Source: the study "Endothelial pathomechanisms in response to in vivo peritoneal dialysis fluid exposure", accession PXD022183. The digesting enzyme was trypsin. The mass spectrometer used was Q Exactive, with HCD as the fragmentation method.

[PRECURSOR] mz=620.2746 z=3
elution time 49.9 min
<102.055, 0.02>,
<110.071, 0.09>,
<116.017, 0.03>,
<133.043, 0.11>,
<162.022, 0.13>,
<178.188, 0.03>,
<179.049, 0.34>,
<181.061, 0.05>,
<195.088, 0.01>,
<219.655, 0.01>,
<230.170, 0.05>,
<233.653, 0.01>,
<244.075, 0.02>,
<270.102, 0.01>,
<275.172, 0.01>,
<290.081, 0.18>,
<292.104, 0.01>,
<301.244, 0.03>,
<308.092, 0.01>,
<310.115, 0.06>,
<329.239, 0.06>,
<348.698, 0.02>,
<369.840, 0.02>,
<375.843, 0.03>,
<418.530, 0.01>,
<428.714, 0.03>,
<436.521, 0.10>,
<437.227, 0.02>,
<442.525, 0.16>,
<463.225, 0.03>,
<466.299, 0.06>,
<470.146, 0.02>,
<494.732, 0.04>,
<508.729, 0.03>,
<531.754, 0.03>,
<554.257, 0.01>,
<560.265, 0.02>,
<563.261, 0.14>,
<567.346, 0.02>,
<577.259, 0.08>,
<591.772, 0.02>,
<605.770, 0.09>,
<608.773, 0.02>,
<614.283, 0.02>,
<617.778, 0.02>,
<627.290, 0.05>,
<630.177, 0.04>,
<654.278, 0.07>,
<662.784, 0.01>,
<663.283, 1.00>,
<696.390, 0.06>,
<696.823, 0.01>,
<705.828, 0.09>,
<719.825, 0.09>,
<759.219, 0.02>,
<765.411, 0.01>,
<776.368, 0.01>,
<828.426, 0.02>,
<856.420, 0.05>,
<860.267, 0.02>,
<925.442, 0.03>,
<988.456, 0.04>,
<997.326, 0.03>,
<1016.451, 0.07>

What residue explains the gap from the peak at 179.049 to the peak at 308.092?
They sit 129.043 apart, and that matches glutamate (E) (residue mass 129.043).

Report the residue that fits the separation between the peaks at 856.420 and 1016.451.
The gap comes to 160.031. The residue that fits is cysteine (C) with carbamidomethylation, residue mass 160.031.

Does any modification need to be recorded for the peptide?
Yes, a TMT 6/10/11-plex tag on the N-terminus, carbamidomethylation on C5, carbamidomethylation on C6 and carbamidomethylation on C13.

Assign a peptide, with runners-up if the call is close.
[+229.1629]-VHTEC[+57.0215]C[+57.0215]HGDLLEC[+57.0215]
Assignment confidence: confident

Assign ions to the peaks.
663.28 is b9 2+ | 179.05 is y1 | 290.08 is y2-H2O | 133.04 is C(cam) immonium | 719.83 is b10 2+ | 110.07 is H immonium | 605.77 is b8 2+ | 577.26 is b7 2+ | 1016.45 is b6 | 654.28 is b9-H2O 2+ | 310.12 is int HGD | 329.24 is b1 | 466.30 is b2 | 696.39 is b4 | 230.17 is whole tag | 856.42 is b5 | 988.46 is a6 | 301.24 is a1 | 508.73 is b6 2+ | 428.71 is b5 2+ | 470.15 is int C[+57.0215]HGD | 102.06 is E immonium | 567.35 is b3 | 828.43 is a5 | 348.70 is b4 2+ | 308.09 is y2 | 275.17 is b3-H2O 2+ | 233.65 is b2 2+ | 776.37 is b11 2+ | 195.09 is int HG

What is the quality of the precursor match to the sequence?
+0.5 ppm, based on a calculated m/z of 620.2743.

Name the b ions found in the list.
b1, b2, b3, b4, b5, b6, b7, b8, b9, b10 and b11.

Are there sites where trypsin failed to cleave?
None were missed.